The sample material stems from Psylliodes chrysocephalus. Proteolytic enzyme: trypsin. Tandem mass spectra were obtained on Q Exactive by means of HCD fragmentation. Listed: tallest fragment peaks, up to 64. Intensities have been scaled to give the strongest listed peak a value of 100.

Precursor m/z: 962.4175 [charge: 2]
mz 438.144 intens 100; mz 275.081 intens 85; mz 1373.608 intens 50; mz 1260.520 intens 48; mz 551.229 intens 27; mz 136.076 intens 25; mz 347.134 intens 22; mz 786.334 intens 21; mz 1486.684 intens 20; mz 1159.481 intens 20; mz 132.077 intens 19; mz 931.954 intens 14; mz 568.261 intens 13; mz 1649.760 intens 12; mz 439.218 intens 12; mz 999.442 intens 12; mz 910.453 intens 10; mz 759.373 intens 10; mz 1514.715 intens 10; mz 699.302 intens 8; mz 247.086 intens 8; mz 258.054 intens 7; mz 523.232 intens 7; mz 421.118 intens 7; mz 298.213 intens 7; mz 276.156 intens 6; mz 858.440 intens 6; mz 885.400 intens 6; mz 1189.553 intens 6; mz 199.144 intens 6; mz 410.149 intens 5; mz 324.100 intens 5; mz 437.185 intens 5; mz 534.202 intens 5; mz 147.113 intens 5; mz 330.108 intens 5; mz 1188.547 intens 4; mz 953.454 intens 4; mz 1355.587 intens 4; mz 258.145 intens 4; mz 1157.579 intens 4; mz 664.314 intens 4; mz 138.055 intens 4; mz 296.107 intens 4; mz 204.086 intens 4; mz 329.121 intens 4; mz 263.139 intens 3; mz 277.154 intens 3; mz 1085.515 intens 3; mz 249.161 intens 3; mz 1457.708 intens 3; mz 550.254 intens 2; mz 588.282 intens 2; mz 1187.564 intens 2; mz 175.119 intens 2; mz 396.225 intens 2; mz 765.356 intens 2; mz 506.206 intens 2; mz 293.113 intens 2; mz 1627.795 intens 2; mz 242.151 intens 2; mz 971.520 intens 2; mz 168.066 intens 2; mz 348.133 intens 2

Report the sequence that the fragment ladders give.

Given a precursor m/z of 962.4175 and a charge of 2+, the neutral mass equals 1922.820 Da.

Reading from the C-terminal end, the y series starts at water plus a proton (19.018):
y1 147.113: +128.095 = K
y2 276.156: +129.043 = E
y3 439.218: +163.062 = Y
y4 568.261: +129.043 = E
y5 699.302: +131.041 = M
y6 786.334: +87.032 = S
y7 885.400: +99.066 = V
y8 999.442: +114.042 = N
y9 1159.481: +160.039 = C(+57.02)
y10 1260.520: +101.039 = T
y11 1373.608: +113.088 = L/I
y12 1486.684: +113.076 = L/I
y13 1649.760: +163.076 = Y
The last y ion falls 274.07 short of MH+, which corresponds to a gap consistent with C(+57.02) + N

b ions, from the N-terminus, starting at a proton (1.007):
b2 275.081: +274.074 = a gap consistent with C(+57.02) + N
b3 438.144: +163.063 = Y
b4 551.229: +113.085 = L/I
b5 664.314: +113.085 = L/I
b6 765.356: +101.042 = T

From these steps alone: [gap 274.074]YLLTC[+57.0215]NVSMEYEK. Read L as L or I.

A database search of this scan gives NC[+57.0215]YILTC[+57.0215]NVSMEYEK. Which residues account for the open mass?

- NC[+57.0215]: calculated 274.074, observed 274.074
Total: 1922.821 Da calculated, 1922.820 Da from the precursor.

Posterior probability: 0.99
Fragment annotation: [(136.076, "immonium Y"), (147.113, "y1"), (247.086, "a2"), (249.161, "int(YI-CO)"), (258.054, "b2-NH3"), (258.145, "y2-H2O"), (275.081, "b2"), (276.156, "y2"), (277.154, "int(YI)"), (293.113, "int(EY)"), (296.107, "int(C[+57.0215]Y-CO)"), (324.100, "int(C[+57.0215]Y)"), (410.149, "a3"), (421.118, "b3-NH3"), (437.185, "int(C[+57.0215]YI)"), (438.144, "b3"), (439.218, "y3"), (523.232, "a4"), (534.202, "b4-NH3"), (550.254, "y4-H2O"), (551.229, "b4"), (568.261, "y4"), (664.314, "b5"), (699.302, "y5"), (765.356, "b6"), (786.334, "y6"), (885.400, "y7"), (999.442, "y8"), (1159.481, "y9"), (1260.520, "y10"), (1355.587, "y11-H2O"), (1373.608, "y11"), (1486.684, "y12"), (1649.760, "y13")]